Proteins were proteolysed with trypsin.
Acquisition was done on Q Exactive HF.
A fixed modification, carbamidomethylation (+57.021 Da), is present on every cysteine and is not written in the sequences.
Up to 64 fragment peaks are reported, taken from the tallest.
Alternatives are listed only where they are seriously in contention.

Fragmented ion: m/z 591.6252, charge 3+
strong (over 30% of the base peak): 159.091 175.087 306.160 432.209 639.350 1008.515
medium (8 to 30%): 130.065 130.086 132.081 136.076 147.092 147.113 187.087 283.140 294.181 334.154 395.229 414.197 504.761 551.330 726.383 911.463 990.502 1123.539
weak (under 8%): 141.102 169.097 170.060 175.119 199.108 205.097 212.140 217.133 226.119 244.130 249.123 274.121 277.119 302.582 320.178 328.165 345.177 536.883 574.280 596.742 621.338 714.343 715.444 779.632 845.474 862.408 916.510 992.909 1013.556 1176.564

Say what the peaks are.
y1 = 147.113; y2 = 294.181; y3 = 395.229; y5 = 639.350; y5++ = 320.178; y6 = 726.383; y8 = 911.463; y9 = 1008.515; y9++ = 504.761; y10 = 1123.539; b2 = 334.154; b7 = 862.408; y1-NH3 = 130.086; y5-H2O = 621.338; y9-H2O = 990.502; a2 = 306.160; KD internal = 244.130; FT internal = 249.123; PGQ internal = 283.140; TKD internal = 345.177; STKD internal = 432.209; Imm-W = 159.091

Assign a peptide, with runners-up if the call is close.
FWSTKDPGQSPFTFK, very high, 99%

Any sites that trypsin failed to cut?
The enzyme failed to cut after K5, giving a count of 1.

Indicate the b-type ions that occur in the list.
b2 and b7.

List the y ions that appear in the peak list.
y1, y2, y3, y5, y6, y8, y9 and y10.